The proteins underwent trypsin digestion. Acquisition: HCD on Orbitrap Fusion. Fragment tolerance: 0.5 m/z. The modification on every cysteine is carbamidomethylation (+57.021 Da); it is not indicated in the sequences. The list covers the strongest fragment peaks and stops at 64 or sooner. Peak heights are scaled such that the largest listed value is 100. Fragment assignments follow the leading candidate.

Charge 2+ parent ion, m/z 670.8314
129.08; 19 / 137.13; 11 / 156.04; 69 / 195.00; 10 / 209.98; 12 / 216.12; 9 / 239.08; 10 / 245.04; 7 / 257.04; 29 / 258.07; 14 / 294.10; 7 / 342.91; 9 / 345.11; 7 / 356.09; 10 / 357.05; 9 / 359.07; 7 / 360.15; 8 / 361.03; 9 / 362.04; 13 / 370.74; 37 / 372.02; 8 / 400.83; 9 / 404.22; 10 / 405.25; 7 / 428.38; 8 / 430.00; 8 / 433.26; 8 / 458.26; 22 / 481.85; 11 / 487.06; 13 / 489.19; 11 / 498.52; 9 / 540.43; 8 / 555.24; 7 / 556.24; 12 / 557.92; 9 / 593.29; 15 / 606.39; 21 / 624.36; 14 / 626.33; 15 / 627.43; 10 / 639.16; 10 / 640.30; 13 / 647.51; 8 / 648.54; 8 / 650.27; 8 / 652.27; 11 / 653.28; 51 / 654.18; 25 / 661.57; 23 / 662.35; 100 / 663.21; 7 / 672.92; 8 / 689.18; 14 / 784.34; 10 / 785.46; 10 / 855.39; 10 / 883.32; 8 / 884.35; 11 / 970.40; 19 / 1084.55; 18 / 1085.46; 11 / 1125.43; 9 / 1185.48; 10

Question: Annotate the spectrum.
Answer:
a1	129.08
y1	156.04
y2-H2O	239.08
y2	257.04
b2	258.07
b3	345.11
y4	458.26
b5	555.24
b6-H2O	652.27
b6-NH3	653.28
b7	784.34
a8	855.39
b8	883.32
b9	970.40
b10	1084.55
b10+i	1085.46
b11	1185.48

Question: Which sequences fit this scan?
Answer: {"RTSPIDNVSNTH": "near certain"}

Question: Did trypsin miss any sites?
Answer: 1; cleavage was missed after R1.

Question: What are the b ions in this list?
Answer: b2, b3, b5, b7, b8, b9, b10 and b11.